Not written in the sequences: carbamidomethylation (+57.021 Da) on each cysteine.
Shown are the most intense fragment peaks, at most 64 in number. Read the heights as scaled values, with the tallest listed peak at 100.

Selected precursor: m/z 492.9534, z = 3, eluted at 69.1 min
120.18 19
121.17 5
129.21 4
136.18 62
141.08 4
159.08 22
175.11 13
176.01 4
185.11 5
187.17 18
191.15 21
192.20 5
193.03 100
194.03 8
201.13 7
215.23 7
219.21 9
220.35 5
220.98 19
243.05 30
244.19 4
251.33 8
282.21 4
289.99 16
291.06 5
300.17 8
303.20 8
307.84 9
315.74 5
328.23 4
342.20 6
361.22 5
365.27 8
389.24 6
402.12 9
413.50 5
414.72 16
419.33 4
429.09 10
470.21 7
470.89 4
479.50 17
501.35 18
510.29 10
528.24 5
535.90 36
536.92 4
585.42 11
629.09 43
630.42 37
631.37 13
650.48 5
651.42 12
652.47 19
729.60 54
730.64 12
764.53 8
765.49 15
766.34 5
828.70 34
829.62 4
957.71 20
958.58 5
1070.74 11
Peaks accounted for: 175.11: y1; 303.20: y2; 402.12: y3; 501.35: y4; 251.33: y4^2+; 630.42: y5; 315.74: y5^2+; 729.60: y6; 365.27: y6^2+; 828.70: y7; 414.72: y7^2+; 957.71: y8; 479.50: y8^2+; 1070.74: y9; 535.90: y9^2+; 585.42: y10^2+; 629.09: y11^2+; 220.98: b2; 389.24: b4-H2O; 193.03: a2; 136.18: imm(Y); 631.37: y5 13C; 730.64: y6 13C; 829.62: y7 13C
Sequence: GYSVLEVVEVVKR - secure, 99%
Formula: C67H113N17O20
Mass error: +2.4 ppm
Backbone bonds with an ion: 11 of 12
Observed mass: 1475.838 Da
Stretches of unproven order: G1-Y2

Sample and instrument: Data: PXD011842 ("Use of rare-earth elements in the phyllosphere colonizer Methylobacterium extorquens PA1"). Derived from Methylorubrum extorquens PA1. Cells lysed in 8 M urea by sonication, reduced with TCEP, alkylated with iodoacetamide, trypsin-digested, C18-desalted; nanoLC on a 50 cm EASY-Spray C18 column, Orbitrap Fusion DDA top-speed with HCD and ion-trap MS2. Sample details: strain: PA1; material: bacterial cells. Proteolytic enzyme: trypsin. Run on Orbitrap Fusion, fragmented with HCD. The fragment scans are low resolution (about ±0.5 m/z).